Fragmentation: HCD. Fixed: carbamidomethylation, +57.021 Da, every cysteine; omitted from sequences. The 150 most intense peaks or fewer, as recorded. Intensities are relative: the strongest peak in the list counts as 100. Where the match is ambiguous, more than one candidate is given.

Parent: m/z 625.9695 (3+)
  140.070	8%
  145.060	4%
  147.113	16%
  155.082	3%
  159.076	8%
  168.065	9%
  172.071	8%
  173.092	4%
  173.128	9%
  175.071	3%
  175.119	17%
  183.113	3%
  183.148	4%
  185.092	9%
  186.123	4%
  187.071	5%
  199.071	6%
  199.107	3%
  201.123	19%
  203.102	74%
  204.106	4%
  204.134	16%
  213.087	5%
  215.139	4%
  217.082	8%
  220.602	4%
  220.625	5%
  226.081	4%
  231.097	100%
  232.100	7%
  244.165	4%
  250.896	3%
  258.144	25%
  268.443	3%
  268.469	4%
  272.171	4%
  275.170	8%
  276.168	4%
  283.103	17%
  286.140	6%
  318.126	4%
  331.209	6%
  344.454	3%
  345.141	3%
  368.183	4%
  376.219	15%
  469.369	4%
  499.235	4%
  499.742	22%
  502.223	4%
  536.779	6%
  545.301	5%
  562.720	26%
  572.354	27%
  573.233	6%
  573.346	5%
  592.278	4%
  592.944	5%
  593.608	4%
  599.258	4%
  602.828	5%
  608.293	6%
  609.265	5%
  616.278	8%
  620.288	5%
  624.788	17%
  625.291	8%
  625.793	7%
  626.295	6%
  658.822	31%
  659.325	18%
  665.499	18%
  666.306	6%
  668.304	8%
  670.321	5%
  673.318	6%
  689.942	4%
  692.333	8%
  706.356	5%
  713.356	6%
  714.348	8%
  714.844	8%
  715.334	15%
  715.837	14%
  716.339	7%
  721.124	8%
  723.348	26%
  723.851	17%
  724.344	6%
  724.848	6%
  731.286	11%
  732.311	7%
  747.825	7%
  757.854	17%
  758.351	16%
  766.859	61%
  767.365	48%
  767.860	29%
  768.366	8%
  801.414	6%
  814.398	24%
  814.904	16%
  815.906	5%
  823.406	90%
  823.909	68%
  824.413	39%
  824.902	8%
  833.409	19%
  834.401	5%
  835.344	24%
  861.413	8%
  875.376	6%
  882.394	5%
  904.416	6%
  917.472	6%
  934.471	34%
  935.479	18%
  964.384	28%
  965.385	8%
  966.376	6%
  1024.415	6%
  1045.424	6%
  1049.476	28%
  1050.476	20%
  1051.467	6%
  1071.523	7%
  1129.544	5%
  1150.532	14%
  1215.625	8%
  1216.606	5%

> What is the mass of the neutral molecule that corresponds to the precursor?
1874.887 Da, from (m/z − 1.00728) × 3.

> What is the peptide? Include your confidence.
1. TELSETSGHTQESLTAGK, 99%

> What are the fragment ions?
147.113 (y1) | 204.134 (y2) | 275.170 (y3) | 376.219 (y4) | 934.471 (y9) | 1071.523 (y10) | 608.293 (y12^2) | 658.822 (y13^2) | 723.348 (y14^2) | 766.859 (y15^2) | 823.406 (y16^2) | 231.097 (b2) | 186.123 (y2-18) | 258.144 (y3-17) | 917.472 (y9-17) | 714.348 (y14-18^2) | 714.844 (y14-17^2) | 757.854 (y15-18^2) | 814.398 (y16-18^2) | 213.087 (b2-18) | 203.102 (a2) | 620.288 (p-17^3) | 145.060 (int SG) | 155.082 (int TA-18) | 173.092 (int TA) | 173.128 (int LS-28) | 183.113 (int LS-18) | 199.071 (int SE-18) | 201.123 (int LS) | 215.139 (int LT) | 217.082 (int SE) | 318.126 (int SET) | 345.141 (int QES) | 204.106 (a2 iso1) | 232.100 (b2 iso1) | 659.325 (y13^2 iso1) | 723.851 (y14^2 iso1) | 758.351 (y15-18^2 iso1) | 767.365 (y15^2 iso1) | 767.860 (y15^2 iso2) | 768.366 (y15^2 iso3) | 814.904 (y16-18^2 iso1) | 823.909 (y16^2 iso1) | 824.413 (y16^2 iso2) | 935.479 (y9 iso1)

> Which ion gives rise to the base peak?
For m/z 231.097, the assignment is b2: the first 2 residues (TE), charge 1+.